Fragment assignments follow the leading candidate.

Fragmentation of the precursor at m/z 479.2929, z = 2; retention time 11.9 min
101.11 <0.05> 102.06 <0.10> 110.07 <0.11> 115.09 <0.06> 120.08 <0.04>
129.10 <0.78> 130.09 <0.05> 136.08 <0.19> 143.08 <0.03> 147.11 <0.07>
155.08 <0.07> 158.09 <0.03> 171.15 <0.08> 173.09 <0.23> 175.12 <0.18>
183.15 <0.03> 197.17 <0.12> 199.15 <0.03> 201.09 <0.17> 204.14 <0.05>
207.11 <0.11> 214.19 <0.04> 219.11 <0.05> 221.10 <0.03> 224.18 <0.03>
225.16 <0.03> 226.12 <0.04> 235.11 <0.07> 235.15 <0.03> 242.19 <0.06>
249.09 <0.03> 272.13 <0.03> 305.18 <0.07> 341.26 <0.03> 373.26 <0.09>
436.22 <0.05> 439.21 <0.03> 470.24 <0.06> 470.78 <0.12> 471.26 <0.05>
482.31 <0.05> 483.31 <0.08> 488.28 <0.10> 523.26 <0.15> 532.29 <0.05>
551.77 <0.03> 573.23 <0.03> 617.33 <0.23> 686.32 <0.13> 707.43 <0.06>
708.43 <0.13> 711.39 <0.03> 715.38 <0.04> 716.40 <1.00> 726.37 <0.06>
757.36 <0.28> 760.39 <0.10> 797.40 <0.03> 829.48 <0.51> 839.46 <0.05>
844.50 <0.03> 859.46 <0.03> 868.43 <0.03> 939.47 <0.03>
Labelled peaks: y1 = 175.12; y3 = 373.26; y4 = 488.28; y5 = 617.33; y6 = 716.40; y7 = 829.48; b2 = 242.19; b3 = 341.26; y1-NH3 = 158.09; y4-NH3 = 471.26; b2-H2O = 224.18; b2-NH3 = 225.16; a1 = 101.11; a2 = 214.19; precursor-NH3++ = 470.78; imm(E) = 102.06
Likeliest peptide: KIVEDVVR
ID confidence: 0.99
Modified residues: none; Theoretical neutral mass: 956.5655 Da; Precursor mass error: +6.0 ppm; Matched intensity: 39%; Bond coverage: 6 of 7; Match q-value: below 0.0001; Protein match: HTH-type transcriptional regulatory protein TyrR (DVU_0569, Q72EK9); Position in protein: 487-494; Measured neutral mass: 956.571 Da; Residues whose order the peaks leave open: none
Probable second peptide in the scan: AEAYSMTGK (2+), giving y1 = 147.11; b2 = 201.09; y2 = 204.14; b3 = 272.13; y3 = 305.18; y4 = 436.22; y5 = 523.26; y6 = 686.32; y7 = 757.36

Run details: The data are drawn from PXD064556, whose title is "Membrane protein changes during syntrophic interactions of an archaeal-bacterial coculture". The study's record names Nitratidesulfovibrio vulgaris str. Hildenborough and Methanococcus maripaludis S2. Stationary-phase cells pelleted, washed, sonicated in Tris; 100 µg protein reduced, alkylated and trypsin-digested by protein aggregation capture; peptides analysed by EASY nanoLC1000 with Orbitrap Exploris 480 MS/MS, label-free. The sample: material: whole cells; medium: CCMA medium, anaerobic, 37 °C; time: stationary phase. enzyme=trypsin. Instrument: Orbitrap Exploris 480 (fragmentation by HCD).